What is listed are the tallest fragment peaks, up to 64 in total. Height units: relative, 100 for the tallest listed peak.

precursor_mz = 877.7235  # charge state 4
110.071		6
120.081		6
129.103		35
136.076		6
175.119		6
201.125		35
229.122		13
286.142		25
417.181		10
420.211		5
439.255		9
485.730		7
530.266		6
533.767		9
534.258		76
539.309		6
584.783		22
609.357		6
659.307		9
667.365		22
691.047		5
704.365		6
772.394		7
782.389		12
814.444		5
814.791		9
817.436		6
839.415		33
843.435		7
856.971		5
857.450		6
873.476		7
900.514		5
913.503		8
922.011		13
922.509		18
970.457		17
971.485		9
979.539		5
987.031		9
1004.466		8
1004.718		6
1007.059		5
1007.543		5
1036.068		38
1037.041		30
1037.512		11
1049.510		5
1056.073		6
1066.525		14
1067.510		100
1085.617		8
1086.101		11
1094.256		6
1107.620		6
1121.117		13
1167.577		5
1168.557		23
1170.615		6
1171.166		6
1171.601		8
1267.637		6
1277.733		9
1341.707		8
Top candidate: DIGMLELAEKAGIKYPLIDVAVTPMGN(+0.98)GAGHAVR [firm]
Chemical formula: C155H255N41O47S2
Theoretical neutral mass: 3506.8265 Da
Error: +10.9 ppm
Cleavages seen: 20 of 33
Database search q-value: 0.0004
Protein match: Tetrahydromethanopterin S-methyltransferase subunit H (mtrH, Q6LWY7)
Location: 177-210
Taxon: Methanococcus maripaludis
Order not shown by the fragments: D1-I2, E9-A11, G12-I13, K14-L17, I18-D19, V20-A21, G28-A29, G30-V33
Labelled peaks: 175.119 (y1); 539.309 (y5); 667.365 (y7); 782.389 (y8); 839.415 (y9); 420.211 (y9++); 970.457 (y10); 485.730 (y10++); 1067.510 (y11); 534.258 (y11++); 1168.557 (y12); 584.783 (y12++); 1267.637 (y13); 229.122 (b2); 286.142 (b3); 417.181 (b4); 530.266 (b5); 659.307 (b6); 772.394 (b7); 843.435 (b8); 1171.601 (b11); 1341.707 (b13); 922.011 (b17++); 1036.068 (b19++); 691.047 (b19+++); 1121.117 (b21++); 814.444 (b23+++); 913.503 (b17-NH3++); 201.125 (a2); 439.255 (internal PLID); 110.071 (Imm-H); 136.076 (Imm-Y); 922.509 (b17++ M+1)

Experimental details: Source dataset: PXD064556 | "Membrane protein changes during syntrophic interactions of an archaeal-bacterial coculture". The study covers Nitratidesulfovibrio vulgaris str. Hildenborough and Methanococcus maripaludis S2. Conditions of this sample: treatment: monoculture; material: whole cells; medium: CCMA medium, anaerobic, 37 °C; time: stationary phase. Protein digestion was performed with trypsin. MS instrument: Orbitrap Exploris 480 | fragmentation: HCD.